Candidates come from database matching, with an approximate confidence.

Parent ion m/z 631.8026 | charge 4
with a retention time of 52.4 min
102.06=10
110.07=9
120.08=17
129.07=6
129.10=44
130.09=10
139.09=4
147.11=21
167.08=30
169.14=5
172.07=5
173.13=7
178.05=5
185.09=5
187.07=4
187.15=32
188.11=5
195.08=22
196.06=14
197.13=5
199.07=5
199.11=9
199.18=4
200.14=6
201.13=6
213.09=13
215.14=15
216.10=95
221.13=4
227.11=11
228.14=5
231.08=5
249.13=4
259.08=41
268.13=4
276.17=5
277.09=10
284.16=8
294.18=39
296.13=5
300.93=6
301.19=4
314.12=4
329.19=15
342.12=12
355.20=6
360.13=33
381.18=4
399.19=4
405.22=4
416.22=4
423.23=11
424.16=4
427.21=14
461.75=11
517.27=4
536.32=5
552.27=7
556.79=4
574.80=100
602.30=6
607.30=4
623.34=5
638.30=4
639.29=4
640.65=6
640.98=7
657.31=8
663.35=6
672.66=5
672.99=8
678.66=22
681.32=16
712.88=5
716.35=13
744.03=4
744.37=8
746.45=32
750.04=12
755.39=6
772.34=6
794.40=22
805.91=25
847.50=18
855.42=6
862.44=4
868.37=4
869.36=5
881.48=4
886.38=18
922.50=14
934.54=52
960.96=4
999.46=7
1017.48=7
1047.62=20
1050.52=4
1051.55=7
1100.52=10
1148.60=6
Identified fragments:
y1: 147.11
y2: 294.18
y3: 423.23
y4: 552.27
y5: 681.32
y6: 794.40
y7: 922.50
y7++: 461.75
y8: 1051.55
y9: 1148.60
y9++: 574.80
y12++: 755.39
y13++: 805.91
y15+++: 602.30
y16+++: 640.65
y17++: 1017.48
y17+++: 678.66
y18+++: 716.35
y19+++: 750.04
b2: 277.09
y1-H2O: 129.10
y1-NH3: 130.09
y2-H2O: 276.17
y3-H2O: 405.22
y8-H2O++: 517.27
b2-CH4SO: 213.09
b2-H2O: 259.08
b3-H2O: 360.13
a1: 102.06
internal TLN: 329.19
internal PEK: 355.20
internal NDGH: 424.16
immonium H: 110.07
immonium F: 120.08
Peptide call: EM[Oxidation]TLNDGHTFVDPEKIEEEFK - very strong, 99%
Modified residues: oxidation on M2
Elemental formula: C110H166N26O40S
Organism: Leuconostoc gelidum
Order taken from the database: E1-M2, G7-H8, F10-D12

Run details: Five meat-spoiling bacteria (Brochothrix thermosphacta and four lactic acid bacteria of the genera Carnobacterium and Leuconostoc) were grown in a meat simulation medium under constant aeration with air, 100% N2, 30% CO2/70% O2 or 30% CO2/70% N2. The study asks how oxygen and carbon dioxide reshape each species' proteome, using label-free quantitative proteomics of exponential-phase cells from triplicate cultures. Conditions of this sample: material: bacterial cells; medium: meat simulation medium; time: exponential growth phase. Enzymatic digestion was performed using trypsin. Precursors were fragmented using HCD; instrument: Q Exactive HF-X.